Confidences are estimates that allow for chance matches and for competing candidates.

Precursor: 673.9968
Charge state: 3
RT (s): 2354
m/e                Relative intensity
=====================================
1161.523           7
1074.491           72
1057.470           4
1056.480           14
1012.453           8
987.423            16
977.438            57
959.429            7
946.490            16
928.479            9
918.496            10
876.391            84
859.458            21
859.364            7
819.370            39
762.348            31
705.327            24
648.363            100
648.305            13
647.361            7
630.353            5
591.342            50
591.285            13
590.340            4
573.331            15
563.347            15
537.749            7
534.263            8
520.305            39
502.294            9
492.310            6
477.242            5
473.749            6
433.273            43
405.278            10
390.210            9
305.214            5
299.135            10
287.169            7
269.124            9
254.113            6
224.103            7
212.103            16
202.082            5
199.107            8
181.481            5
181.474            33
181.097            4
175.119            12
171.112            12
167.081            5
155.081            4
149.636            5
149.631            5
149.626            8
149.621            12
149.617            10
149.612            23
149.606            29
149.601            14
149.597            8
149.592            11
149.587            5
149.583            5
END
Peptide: (tmtpro)-QSAGPNSPTGGGGGGGSGGTR
Estimated probability: 0.99
PTMs: a TMTpro tag on the N-terminus; Formula: C73[13C]7H131N27[15N]2O32; Precursor error: -0.2 ppm; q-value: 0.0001; Observed mass: 2018.969 Da; Order not fixed by the main ion series: P5-N6, G18-T20
Annotated peaks:
y1 +R 175.119
y4 +GGT 390.210
y5 +S 477.242
y6 +G 534.263
y7 +G 591.285
y8 +G 648.305
y9 +G 705.327
y10 +G 762.348
y11 +G 819.370
y12 +G 876.391
y13 +T 977.438
y14 +P 1074.491
y14++ 537.749
y15 +S 1161.523
b1 +(tmtpro)-Q 433.273
b2 +S 520.305
b3 +A 591.342
b4 +G 648.363
b6 +PN 859.458
b7 +S 946.490
y12-NH3 859.364
y13-H2O 959.429
y14-H2O 1056.480
y14-NH3 1057.470
b2-H2O 502.294
b3-H2O 573.331
b4-H2O 630.353
b7-H2O 928.479
a1 405.278
a2 492.310
a3 563.347
a7 918.496
int(GP) 155.081
int(PT-CO) 171.112
int(PT-H2O) 181.097
int(PT) 199.107
int(NS) 202.082
int(PN) 212.103
int(GPN) 269.124
int(PNS) 299.135
cleaved tag 305.214

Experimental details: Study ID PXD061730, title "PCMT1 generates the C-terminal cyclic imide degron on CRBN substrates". Species listed for the study: Homo sapiens and Mus musculus. Sample conditions: run type: fraction series; material: hippocampus; tmt channels: wild type and Crbn knockout mice (4 each); fraction: 14. Protease used: trypsin. The instrument was Orbitrap Eclipse, and the fragmentation method was HCD.